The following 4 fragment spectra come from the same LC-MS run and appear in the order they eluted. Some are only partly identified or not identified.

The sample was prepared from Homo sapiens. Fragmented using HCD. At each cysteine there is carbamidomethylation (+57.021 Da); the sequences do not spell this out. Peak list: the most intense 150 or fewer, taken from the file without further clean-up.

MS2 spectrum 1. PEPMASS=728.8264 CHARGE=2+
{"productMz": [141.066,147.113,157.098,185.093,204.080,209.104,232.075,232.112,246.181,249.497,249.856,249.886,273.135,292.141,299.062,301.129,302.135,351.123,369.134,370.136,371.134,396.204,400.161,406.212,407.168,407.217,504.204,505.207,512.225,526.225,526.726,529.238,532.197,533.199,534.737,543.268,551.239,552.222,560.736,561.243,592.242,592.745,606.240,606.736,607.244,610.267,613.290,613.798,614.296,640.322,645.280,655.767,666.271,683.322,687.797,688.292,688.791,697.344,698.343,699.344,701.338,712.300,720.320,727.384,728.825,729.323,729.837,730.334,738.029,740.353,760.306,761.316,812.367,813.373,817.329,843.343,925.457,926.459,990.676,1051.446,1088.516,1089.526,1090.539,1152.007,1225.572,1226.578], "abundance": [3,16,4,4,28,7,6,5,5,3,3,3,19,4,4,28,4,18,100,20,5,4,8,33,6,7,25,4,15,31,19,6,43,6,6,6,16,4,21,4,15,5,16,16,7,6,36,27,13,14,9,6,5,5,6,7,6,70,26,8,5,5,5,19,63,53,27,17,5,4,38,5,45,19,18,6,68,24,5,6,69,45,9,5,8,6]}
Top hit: CAHYIDGPHCVK
Assignment confidence: 0.99
Close rivals: none
Bond coverage: 10 of 11 | Protein: Epidermal growth factor receptor (EGFR, P00533) | Protein's organism: Homo sapiens | Neutral mass: 1455.638 Da
Ion assignments: 147.113 -> y(1) | 204.080 -> a(2) | 209.104 -> internal AH | 232.075 -> b(2) | 246.181 -> y(2) | 273.135 -> internal HY-CO | 292.141 -> internal GPH | 301.129 -> internal HY | 302.135 -> internal HY isotope | 351.123 -> b(3)-H2O | 369.134 -> b(3) | 370.136 -> b(3) isotope | 400.161 -> b(7)-H2O^2+ | 406.212 -> y(3) | 407.168 -> internal DGPH | 407.217 -> y(3) isotope | 504.204 -> a(4) | 505.207 -> a(4) isotope | 526.225 -> b(9)^2+ | 526.726 -> b(9)^2+ isotope | 529.238 -> internal HYID | 532.197 -> b(4) | 533.199 -> b(4) isotope | 543.268 -> y(4) | 606.240 -> b(10)^2+ | 606.736 -> b(10)^2+ isotope | 613.290 -> y(10)^2+ | 640.322 -> y(5) | 645.280 -> b(5) | 655.767 -> b(11)^2+ | 697.344 -> y(6) | 698.343 -> y(6) isotope | 699.344 -> y(6) 2nd isotope | 720.320 -> precursor-NH3^2+ | 728.825 -> precursor^2+ | 729.323 -> precursor^2+ isotope | 760.306 -> b(6) | 812.367 -> y(7) | 813.373 -> y(7) isotope | 817.329 -> b(7) | 925.457 -> y(8) | 926.459 -> y(8) isotope | 1051.446 -> b(9) | 1088.516 -> y(9) | 1089.526 -> y(9) isotope | 1225.572 -> y(10) | 1226.578 -> y(10) isotope

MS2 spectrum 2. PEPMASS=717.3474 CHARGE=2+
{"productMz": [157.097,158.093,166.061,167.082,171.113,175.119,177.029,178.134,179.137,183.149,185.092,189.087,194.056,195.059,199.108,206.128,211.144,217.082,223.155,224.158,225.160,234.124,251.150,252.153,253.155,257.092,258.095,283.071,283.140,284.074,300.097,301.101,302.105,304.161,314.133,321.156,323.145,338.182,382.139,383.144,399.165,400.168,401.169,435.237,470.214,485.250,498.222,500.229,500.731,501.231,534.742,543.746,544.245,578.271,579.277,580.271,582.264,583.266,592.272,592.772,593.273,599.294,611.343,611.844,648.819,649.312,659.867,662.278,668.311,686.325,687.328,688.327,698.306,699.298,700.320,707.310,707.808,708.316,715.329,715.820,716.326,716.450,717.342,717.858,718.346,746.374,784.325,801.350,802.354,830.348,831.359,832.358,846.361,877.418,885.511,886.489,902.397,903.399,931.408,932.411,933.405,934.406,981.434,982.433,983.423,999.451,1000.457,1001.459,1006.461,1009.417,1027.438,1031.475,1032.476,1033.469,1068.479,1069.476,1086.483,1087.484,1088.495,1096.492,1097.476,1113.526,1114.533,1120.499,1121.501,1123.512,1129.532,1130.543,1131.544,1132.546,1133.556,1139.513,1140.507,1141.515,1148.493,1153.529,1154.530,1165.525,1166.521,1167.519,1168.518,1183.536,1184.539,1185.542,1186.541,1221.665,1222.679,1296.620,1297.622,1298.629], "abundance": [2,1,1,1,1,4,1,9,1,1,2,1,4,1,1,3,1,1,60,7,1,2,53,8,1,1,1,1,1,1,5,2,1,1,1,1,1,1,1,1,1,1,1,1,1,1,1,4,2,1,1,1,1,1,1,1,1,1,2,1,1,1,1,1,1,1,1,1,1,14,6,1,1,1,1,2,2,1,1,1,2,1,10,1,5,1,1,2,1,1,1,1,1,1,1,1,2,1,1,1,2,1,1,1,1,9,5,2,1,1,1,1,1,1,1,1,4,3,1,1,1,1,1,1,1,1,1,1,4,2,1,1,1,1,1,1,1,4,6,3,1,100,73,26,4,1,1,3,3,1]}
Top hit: HLPSPTDSNFYR
Assignment confidence: 0.90
Close rivals: none
Bond coverage: 11 of 11 | Protein: Epidermal growth factor receptor (EGFR, P00533) | Protein's organism: Homo sapiens | Neutral mass: 1432.680 Da
Ion assignments: 157.097 -> internal PS-CO | 158.093 -> y(1)-NH3 | 167.082 -> internal PS-H2O | 171.113 -> internal PT-CO | 175.119 -> y(1) | 183.149 -> internal LP-CO | 185.092 -> internal PS | 189.087 -> internal TD-CO | 199.108 -> internal PT | 211.144 -> internal LP | 217.082 -> internal TD | 223.155 -> a(2) | 224.158 -> a(2) isotope | 225.160 -> a(2) 2nd isotope | 251.150 -> b(2) | 252.153 -> b(2) isotope | 253.155 -> b(2) 2nd isotope | 314.133 -> internal PTD | 321.156 -> y(2)-NH3 | 338.182 -> y(2) | 401.169 -> internal SPTD | 435.237 -> b(4) | 485.250 -> y(3) | 498.222 -> internal PSPTD | 500.229 -> y(8)^2+ | 500.731 -> y(8)^2+ isotope | 501.231 -> y(8)^2+ 2nd isotope | 534.742 -> y(9)-H2O^2+ | 543.746 -> y(9)^2+ | 544.245 -> y(9)^2+ isotope | 582.264 -> y(4)-NH3 | 592.272 -> y(10)^2+ | 592.772 -> y(10)^2+ isotope | 593.273 -> y(10)^2+ 2nd isotope | 599.294 -> y(4) | 648.819 -> y(11)^2+ | 662.278 -> internal PTDSNF | 668.311 -> y(5)-H2O | 686.325 -> y(5) | 687.328 -> y(5) isotope | 688.327 -> y(5) 2nd isotope | 717.342 -> precursor^2+ | 784.325 -> y(6)-NH3 | 801.350 -> y(6) | 802.354 -> y(6) isotope | 902.397 -> y(7) | 903.399 -> y(7) isotope | 932.411 -> b(9)-NH3 | 981.434 -> y(8)-H2O | 982.433 -> y(8)-NH3 | 999.451 -> y(8) | 1000.457 -> y(8) isotope | 1001.459 -> y(8) 2nd isotope | 1068.479 -> y(9)-H2O | 1069.476 -> y(9)-H2O isotope | 1086.483 -> y(9) | 1087.484 -> y(9) isotope | 1088.495 -> y(9) 2nd isotope | 1165.525 -> y(10)-H2O | 1166.521 -> y(10)-H2O isotope | 1167.519 -> y(10)-H2O 2nd isotope | 1168.518 -> y(10)-H2O 3rd isotope | 1183.536 -> y(10) | 1184.539 -> y(10) isotope | 1185.542 -> y(10) 2nd isotope | 1186.541 -> y(10) 3rd isotope | 1296.620 -> y(11) | 1297.622 -> y(11) isotope | 1298.629 -> y(11) 2nd isotope

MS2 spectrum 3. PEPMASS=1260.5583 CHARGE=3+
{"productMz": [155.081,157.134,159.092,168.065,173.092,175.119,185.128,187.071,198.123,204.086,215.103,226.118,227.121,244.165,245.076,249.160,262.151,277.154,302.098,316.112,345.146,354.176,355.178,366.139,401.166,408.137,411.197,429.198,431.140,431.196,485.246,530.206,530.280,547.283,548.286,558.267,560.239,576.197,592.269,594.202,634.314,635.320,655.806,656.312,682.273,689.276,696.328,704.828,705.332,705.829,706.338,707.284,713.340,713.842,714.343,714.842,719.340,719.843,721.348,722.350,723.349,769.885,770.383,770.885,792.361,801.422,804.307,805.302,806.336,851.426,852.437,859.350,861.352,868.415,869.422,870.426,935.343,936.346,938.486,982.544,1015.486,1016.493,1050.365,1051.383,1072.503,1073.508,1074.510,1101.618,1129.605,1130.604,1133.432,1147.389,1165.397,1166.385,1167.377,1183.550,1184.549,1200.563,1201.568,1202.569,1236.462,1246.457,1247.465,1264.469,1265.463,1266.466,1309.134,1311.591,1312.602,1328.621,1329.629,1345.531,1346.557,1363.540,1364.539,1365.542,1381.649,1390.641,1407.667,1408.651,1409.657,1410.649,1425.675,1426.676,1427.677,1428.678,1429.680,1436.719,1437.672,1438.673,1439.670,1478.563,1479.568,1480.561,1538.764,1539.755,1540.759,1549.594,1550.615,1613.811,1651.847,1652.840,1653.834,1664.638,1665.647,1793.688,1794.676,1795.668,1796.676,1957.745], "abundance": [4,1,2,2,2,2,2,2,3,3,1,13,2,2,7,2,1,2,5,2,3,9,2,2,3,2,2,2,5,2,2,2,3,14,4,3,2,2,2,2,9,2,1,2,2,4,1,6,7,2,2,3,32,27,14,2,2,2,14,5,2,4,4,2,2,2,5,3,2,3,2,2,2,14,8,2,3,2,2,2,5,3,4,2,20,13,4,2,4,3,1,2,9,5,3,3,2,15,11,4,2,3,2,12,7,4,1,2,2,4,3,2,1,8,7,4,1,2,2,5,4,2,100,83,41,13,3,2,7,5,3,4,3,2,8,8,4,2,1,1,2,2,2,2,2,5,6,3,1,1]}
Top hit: RALM(+15.99)DEEDMDDVVDADEYLIPQQGFFSSPSTSR
Assignment confidence: 0.50
Close rivals: RALMDEEDM(+15.99)DDVVDADEYLIPQQGFFSSPSTSR (0.45)
Same sequence; the site is what is uncertain.
Protein: Epidermal growth factor receptor (EGFR, P00533) | Protein's organism: Homo sapiens | Neutral mass: 3778.653 Da
Ion assignments, taking the likeliest candidate: 157.134 -> internal AL-CO | 175.119 -> y(1) | 185.128 -> internal AL | 187.071 -> internal DA | 198.123 -> internal PQ-CO | 215.103 -> internal DV | 226.118 -> internal PQ | 227.121 -> internal PQ isotope | 245.076 -> internal DE | 249.160 -> internal YL-CO | 262.151 -> y(2) | 277.154 -> internal YL | 302.098 -> internal DAD | 316.112 -> internal ADE | 354.176 -> internal PQQ | 355.178 -> internal PQQ isotope | 401.166 -> internal VDAD | 408.137 -> internal DEY | 411.197 -> internal PQQG | 429.198 -> internal DDVV | 431.140 -> internal DADE | 431.196 -> b(7)^2+ | 547.283 -> y(5) | 548.286 -> y(5) isotope | 558.267 -> internal PQQGF | 592.269 -> y(11)-NH3^2+ | 634.314 -> y(6) | 635.320 -> y(6) isotope | 655.806 -> y(12)-H2O^2+ | 656.312 -> y(12)-H2O^2+ isotope | 704.828 -> y(13)-NH3^2+ | 705.332 -> internal PQQGFF | 706.338 -> internal PQQGFF isotope | 713.340 -> y(13)^2+ | 713.842 -> y(13)^2+ isotope | 714.343 -> y(13)^2+ 2nd isotope | 714.842 -> y(13)^2+ 3rd isotope | 721.348 -> y(7) | 722.350 -> y(7) isotope | 723.349 -> y(7) 2nd isotope | 769.885 -> y(14)^2+ | 770.383 -> y(14)^2+ isotope | 770.885 -> y(14)^2+ 2nd isotope | 861.352 -> b(15)^2+ | 868.415 -> y(8) | 869.422 -> y(8) isotope | 870.426 -> y(8) 2nd isotope | 1015.486 -> y(9) | 1016.493 -> y(9) isotope | 1072.503 -> y(10) | 1073.508 -> y(10) isotope | 1074.510 -> y(10) 2nd isotope | 1200.563 -> y(11) | 1201.568 -> y(11) isotope | 1202.569 -> y(11) 2nd isotope | 1311.591 -> y(12)-NH3 | 1312.602 -> y(12)-NH3 isotope | 1328.621 -> y(12) | 1329.629 -> y(12) isotope | 1407.667 -> y(13)-H2O | 1408.651 -> y(13)-NH3 | 1409.657 -> y(13)-NH3 isotope | 1410.649 -> y(13)-NH3 2nd isotope | 1425.675 -> y(13) | 1426.676 -> y(13) isotope | 1427.677 -> y(13) 2nd isotope | 1428.678 -> y(13) 3rd isotope | 1538.764 -> y(14) | 1539.755 -> y(14) isotope | 1540.759 -> y(14) 2nd isotope | 1651.847 -> y(15) | 1652.840 -> y(15) isotope | 1653.834 -> y(15) 2nd isotope

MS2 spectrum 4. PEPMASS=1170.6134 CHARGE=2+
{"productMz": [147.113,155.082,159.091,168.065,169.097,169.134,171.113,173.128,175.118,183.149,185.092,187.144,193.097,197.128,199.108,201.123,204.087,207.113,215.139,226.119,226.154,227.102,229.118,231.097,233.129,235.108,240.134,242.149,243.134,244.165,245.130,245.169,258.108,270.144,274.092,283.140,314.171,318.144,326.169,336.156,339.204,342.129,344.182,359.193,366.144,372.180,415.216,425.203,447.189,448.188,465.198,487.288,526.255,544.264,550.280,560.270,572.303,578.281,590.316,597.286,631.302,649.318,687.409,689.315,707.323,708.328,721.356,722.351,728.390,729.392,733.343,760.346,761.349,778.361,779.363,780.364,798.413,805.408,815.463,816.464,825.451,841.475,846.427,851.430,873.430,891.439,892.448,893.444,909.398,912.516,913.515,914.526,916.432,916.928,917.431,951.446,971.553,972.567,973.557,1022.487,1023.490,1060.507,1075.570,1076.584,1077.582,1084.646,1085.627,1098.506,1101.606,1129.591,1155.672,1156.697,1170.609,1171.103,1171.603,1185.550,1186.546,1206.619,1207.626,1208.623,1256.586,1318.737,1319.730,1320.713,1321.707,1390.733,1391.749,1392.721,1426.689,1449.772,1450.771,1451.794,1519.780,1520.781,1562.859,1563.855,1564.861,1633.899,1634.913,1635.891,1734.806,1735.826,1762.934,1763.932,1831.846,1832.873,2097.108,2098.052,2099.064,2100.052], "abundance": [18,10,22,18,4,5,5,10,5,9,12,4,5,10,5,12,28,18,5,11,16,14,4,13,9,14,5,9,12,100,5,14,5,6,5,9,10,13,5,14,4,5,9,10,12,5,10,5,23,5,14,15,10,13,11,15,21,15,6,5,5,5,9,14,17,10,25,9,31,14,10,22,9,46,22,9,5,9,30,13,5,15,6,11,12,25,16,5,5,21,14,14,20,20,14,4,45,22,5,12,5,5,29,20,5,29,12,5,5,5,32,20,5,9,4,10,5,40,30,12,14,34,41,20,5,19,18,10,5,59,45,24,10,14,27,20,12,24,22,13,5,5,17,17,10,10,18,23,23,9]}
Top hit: AYTELEAIMYALGVGASIKDPK
Assignment confidence: 0.99
Close rivals: none
Bond coverage: 18 of 21 | Protein: Peroxisomal multifunctional enzyme type 2 (HSD17B4, P51659) | Protein's organism: Homo sapiens | Neutral mass: 2339.212 Da
Ion assignments: 147.113 -> y(1) | 171.113 -> internal LG | 173.128 -> internal SI-CO | 201.123 -> internal SI | 207.113 -> a(2) | 215.139 -> internal EL-CO | 226.154 -> y(2)-H2O | 231.097 -> internal TE | 235.108 -> b(2) | 242.149 -> internal ALG | 243.134 -> internal EL | 244.165 -> y(2) | 245.130 -> internal IM | 245.169 -> y(2) isotope | 314.171 -> internal LEA | 318.144 -> b(3)-H2O | 326.169 -> internal TEL-H2O | 336.156 -> b(3) | 344.182 -> internal TEL | 359.193 -> y(3) | 447.189 -> b(4)-H2O | 448.188 -> b(4)-H2O isotope | 465.198 -> b(4) | 487.288 -> y(4) | 560.270 -> b(5)-H2O | 578.281 -> b(5) | 687.409 -> y(6) | 689.315 -> b(6)-H2O | 707.323 -> b(6) | 708.328 -> b(6) isotope | 760.346 -> b(7)-H2O | 761.349 -> b(7)-H2O isotope | 778.361 -> b(7) | 779.363 -> b(7) isotope | 780.364 -> b(7) 2nd isotope | 815.463 -> y(8) | 816.464 -> y(8) isotope | 873.430 -> b(8)-H2O | 891.439 -> b(8) | 892.448 -> b(8) isotope | 893.444 -> b(8) 2nd isotope | 971.553 -> y(10) | 1022.487 -> b(9) | 1023.490 -> b(9) isotope | 1084.646 -> y(11) | 1155.672 -> y(12) | 1170.609 -> precursor^2+ | 1171.103 -> precursor^2+ isotope | 1171.603 -> precursor^2+ 2nd isotope | 1185.550 -> b(10) | 1186.546 -> b(10) isotope | 1256.586 -> b(11) | 1318.737 -> y(13) | 1319.730 -> y(13) isotope | 1426.689 -> b(13) | 1449.772 -> y(14) | 1450.771 -> y(14) isotope | 1562.859 -> y(15) | 1563.855 -> y(15) isotope | 1564.861 -> y(15) 2nd isotope | 1633.899 -> y(16) | 1634.913 -> y(16) isotope | 1762.934 -> y(17) | 1763.932 -> y(17) isotope